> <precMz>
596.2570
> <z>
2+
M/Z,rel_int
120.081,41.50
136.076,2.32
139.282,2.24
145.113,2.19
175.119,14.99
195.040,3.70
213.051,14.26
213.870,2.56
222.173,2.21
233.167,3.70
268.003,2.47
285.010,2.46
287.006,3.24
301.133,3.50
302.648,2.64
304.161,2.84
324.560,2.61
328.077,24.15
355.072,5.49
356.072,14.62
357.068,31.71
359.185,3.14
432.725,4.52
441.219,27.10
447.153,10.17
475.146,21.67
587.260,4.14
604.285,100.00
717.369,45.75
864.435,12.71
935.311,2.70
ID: DN[Ammonia-loss]DFIYHER
Certainty: more likely than not
Alternative assignments: -
Neutral mass: 1190.499 Da
Peak identities: 175.12 (y1), 304.16 (y2), 441.22 (y3), 604.29 (y4), 302.65 (y4^2), 717.37 (y5), 359.19 (y5^2), 864.44 (y6), 432.73 (y6^2), 213.05 (b2), 328.08 (b3), 475.15 (b4), 195.04 (b2-H2O), 447.15 (a4), 587.26 (p-H2O^2), 120.08 (imm(F)), 136.08 (imm(Y))

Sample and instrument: Species listed for the study: Spodoptera frugiperda and Trichoplusia ni. Sample details: strain: High Five; material: cells; extract: tryptic peptides, high pH reversed-phase prefractionated; method: MaxQuant Andromeda peak list, HCD FTMS. Protein digestion was performed with trypsin. Fragment peaks have been charge-reduced to 1+ wherever their charge could be determined.